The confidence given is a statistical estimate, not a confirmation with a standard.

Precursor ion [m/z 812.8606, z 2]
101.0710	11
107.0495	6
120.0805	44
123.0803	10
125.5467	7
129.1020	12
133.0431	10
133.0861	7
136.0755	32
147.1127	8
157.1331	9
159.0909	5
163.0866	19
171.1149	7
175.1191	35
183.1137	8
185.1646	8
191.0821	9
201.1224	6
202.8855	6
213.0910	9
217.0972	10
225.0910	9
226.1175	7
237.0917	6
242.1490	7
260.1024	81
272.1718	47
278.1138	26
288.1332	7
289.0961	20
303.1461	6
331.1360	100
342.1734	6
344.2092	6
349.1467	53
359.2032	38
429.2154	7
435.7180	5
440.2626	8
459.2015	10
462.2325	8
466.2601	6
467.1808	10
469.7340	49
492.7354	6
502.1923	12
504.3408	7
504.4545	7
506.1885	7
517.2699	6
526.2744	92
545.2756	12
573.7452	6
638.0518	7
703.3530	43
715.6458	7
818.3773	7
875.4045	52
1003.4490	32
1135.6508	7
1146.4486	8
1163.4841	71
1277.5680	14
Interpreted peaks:
y1	175.1191
y2	272.1718
y3	359.2032
y4	545.2756
y6	703.3530
y7	818.3773
y8	875.4045
y9	1003.4490
y10	1163.4841
b1	191.0821
b2	278.1138
b3	349.1467
b4	462.2325
y3-NH3	342.1734
y10-NH3	1146.4486
y10-NH3^2	573.7452
b2-H2O	260.1024
b3-H2O	331.1360
a1	163.0866
int TW	288.1332
int C(cam)Q	289.0961
int IC(cam)QG	459.2015
immonium Q	101.0710
immonium F	120.0805
immonium C(cam)	133.0431
immonium W	159.0909
Top hit: (carb)-FSAIC(cam)QGDGTWSPR (90%)
Calculated mass: 1623.7100 Da | Precursor mass error: -2.1 ppm | Intensity explained: 63% | Bonds covered: 12 of 13 | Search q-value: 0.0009 | Protein match: C4b-binding protein alpha chain (C4BPA, P04003) | Position in protein: 405-418 | Species: Homo sapiens | Observed mass: 1623.707 Da | Residues whose order the peaks leave open: G9-T10

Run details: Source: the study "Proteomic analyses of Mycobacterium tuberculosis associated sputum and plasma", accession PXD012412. Species in the dataset: Mycobacterium tuberculosis and Homo sapiens. Sample details: material: blood plasma; extract: FASP tryptic digest. The protein sample was treated with trypsin for digestion. Tandem mass spectra were obtained on Q Exactive by means of HCD fragmentation.